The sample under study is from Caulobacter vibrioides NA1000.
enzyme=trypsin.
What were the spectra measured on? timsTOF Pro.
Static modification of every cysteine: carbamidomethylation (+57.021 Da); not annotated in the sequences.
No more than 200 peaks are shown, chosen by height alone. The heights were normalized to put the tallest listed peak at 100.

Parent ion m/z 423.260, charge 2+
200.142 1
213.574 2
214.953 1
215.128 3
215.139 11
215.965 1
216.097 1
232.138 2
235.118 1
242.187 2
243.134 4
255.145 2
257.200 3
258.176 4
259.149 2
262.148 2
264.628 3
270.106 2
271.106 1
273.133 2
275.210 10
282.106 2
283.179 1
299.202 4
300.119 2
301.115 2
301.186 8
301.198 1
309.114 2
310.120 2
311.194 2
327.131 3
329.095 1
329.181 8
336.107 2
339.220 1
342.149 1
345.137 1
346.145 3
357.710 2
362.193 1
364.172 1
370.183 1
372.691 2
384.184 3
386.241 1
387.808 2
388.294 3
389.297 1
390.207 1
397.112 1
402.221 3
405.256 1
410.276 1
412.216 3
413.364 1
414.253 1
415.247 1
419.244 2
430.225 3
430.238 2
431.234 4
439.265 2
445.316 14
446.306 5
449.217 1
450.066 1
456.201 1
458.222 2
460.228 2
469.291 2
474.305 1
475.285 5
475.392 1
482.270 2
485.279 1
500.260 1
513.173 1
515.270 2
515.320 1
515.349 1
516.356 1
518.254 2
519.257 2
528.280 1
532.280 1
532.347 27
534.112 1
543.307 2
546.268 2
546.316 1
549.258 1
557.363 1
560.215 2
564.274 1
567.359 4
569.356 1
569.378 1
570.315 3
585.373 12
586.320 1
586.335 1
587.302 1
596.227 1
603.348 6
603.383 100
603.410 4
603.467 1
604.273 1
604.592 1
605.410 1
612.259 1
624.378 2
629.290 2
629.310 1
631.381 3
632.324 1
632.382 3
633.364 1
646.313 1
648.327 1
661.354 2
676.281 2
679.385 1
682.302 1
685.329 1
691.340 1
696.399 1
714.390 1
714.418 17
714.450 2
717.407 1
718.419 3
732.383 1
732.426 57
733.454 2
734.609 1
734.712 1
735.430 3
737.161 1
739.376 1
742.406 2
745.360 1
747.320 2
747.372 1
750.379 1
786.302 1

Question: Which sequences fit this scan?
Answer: LEASGLKK (prob. 0.99)

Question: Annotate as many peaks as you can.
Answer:
275.210	y2
388.294	y3
445.316	y4
532.347	y5
603.383	y6
732.426	y7
243.134	b2
458.222	b5
257.200	y2-H2O
258.176	y2-NH3
515.320	y5-NH3
585.373	y6-H2O
714.418	y7-H2O
357.710	y7-H2O++
215.139	a2
414.253	prec-H2O++
216.097	int(ASG)
242.187	int(LK)
329.181	int(ASGL)
386.241	int(SGLK)
389.297	y3 M+1